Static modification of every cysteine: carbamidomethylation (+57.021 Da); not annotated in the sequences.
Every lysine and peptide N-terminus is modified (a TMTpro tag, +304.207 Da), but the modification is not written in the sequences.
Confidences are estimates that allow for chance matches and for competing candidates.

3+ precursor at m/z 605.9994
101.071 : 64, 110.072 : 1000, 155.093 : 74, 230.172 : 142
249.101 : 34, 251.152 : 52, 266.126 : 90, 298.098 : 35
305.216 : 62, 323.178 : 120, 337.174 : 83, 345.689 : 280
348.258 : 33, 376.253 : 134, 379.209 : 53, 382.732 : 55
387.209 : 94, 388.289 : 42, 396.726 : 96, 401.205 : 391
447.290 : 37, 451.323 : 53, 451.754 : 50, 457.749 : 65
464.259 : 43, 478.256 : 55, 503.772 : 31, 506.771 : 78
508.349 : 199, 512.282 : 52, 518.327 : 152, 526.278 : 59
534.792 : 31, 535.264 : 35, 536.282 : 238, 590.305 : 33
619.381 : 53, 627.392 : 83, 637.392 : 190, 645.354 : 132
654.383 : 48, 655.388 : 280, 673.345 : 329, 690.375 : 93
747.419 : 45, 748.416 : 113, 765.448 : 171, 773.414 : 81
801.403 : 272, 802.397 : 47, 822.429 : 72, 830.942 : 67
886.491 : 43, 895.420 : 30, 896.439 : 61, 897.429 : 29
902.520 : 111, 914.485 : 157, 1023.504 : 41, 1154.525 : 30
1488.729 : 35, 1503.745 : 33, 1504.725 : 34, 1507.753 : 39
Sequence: ACHQLHQEGK
Confidence: 0.99
Mods: only the fixed ones
Theoretical neutral mass: 1814.9707 Da
Error: +3.1 ppm
Matched intensity: 62%
Backbone bonds with an ion: 9 of 9
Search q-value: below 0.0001
Organism: Mus musculus
Neutral mass: 1814.976 Da
Interpreted peaks: 101.07 [imm. Q] | 110.07 [imm. H] | 251.15 [int LH] | 266.13 [int HQ] | 298.10 [int CH] | 305.22 [tag ion] | 337.17 [b3++] | 348.26 [a1] | 376.25 [b1] | 379.21 [int HQL] | 401.21 [b4++] | 451.32 [y1] | 451.75 [y5++] | 457.75 [b5++] | 508.35 [y2] | 526.28 [b6++] | 536.28 [b2] | 590.31 [b7++] | 619.38 [y3-H2O] | 637.39 [y3] | 645.35 [a3] | 673.35 [b3] | 748.42 [y4-NH3] | 765.45 [y4] | 773.41 [a4] | 801.40 [b4] | 886.49 [a5] | 914.49 [b5]

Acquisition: The sample was sourced from Mus musculus. Sample conditions: material: medial prefrontal cortex. Protein cleavage by trypsin. The instrument used was Orbitrap Fusion Lumos.